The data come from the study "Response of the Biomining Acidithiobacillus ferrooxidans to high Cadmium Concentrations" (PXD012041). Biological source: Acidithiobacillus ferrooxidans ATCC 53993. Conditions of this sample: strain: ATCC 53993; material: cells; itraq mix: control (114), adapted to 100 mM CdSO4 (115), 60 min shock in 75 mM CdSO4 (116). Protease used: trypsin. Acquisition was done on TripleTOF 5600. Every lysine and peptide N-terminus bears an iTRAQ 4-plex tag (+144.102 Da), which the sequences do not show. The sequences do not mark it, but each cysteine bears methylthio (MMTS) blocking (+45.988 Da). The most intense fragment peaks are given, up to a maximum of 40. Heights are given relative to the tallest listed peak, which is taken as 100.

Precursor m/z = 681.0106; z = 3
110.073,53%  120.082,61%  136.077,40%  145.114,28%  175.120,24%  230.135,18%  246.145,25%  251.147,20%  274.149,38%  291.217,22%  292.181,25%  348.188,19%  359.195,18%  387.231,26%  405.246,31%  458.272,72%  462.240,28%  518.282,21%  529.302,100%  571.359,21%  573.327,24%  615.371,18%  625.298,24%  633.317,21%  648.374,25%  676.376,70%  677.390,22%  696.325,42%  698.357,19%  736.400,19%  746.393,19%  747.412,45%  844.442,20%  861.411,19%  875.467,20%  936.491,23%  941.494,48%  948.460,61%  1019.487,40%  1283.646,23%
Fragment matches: y1 +R 175.120 | y4 +EIT 518.282 | y5 +D 633.317 | y6 +L 746.393 | y7 +D 861.411 | y8 +S 948.460 | y9 +A 1019.487 | b1 +E 274.149 | b2 +L 387.231 | b3 +A 458.272 | b4 +A 529.302 | b5 +F 676.376 | b6 +A 747.412 | b7 +Q 875.467 | imm(F) 120.082
First choice: ELAAFAQFASDLDEITR (firm, 99%)
Mass error: -9.1 ppm; Matched intensity: 49%; Organism: Acidithiobacillus ferrooxidans; Precursor neutral mass: 2040.010 Da; Residues whose order the peaks leave open: E14-T16